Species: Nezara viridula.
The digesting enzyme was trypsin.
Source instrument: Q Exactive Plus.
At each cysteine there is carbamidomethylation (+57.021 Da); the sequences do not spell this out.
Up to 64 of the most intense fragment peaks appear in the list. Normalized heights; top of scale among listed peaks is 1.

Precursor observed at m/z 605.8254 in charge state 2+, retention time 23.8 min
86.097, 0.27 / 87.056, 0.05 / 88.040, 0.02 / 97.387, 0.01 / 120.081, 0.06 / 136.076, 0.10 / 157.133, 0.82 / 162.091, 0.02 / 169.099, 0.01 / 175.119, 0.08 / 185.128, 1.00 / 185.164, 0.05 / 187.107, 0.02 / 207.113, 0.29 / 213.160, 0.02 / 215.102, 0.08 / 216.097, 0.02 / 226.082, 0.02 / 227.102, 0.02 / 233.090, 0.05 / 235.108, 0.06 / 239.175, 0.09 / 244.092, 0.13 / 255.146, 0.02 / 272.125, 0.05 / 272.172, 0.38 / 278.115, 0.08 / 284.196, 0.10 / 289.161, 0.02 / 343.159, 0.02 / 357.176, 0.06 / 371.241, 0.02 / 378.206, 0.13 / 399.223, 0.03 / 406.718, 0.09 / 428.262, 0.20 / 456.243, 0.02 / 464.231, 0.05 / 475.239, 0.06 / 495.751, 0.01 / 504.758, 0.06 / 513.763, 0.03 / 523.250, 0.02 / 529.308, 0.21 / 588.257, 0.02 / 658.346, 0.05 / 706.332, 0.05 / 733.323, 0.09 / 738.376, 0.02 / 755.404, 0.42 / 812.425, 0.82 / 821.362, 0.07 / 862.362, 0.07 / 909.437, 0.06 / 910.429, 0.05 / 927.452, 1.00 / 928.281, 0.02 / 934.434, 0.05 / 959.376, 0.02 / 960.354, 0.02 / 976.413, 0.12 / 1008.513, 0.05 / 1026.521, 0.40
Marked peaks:
  175.119 y1
  272.172 y2
  371.241 y3
  428.262 y4
  529.308 y5
  658.346 y6
  755.404 y7
  378.206 y7++
  812.425 y8
  406.718 y8++
  927.452 y9
  464.231 y9++
  1026.521 y10
  513.763 y10++
  185.128 b2
  284.196 b3
  399.223 b4
  456.243 b5
  255.146 y2-NH3
  738.376 y7-NH3
  909.437 y9-H2O
  910.429 y9-NH3
  1008.513 y10-H2O
  504.758 y10-H2O++
  157.133 a2
  185.164 internal LV-CO
  187.107 internal VD-CO
  213.160 internal LV
  215.102 internal VD
  227.102 internal PE
  272.125 internal VDG
  86.097 immonium L/I
  88.040 immonium D
Candidate: ALVDGPETGVPR
Match probability: 99%
Close rivals: none
Elemental formula: C52H87N15O18; Error: +0.7 ppm; Backbone bonds with an ion: 10 of 11; Precursor neutral mass: 1209.636 Da
Apparently also in the isolation window: SFNEEEWNR/2 at m/z 605.76, with b2 235.108, y2 289.161, y3 475.239, y5 733.323, y6 862.362, y7 976.413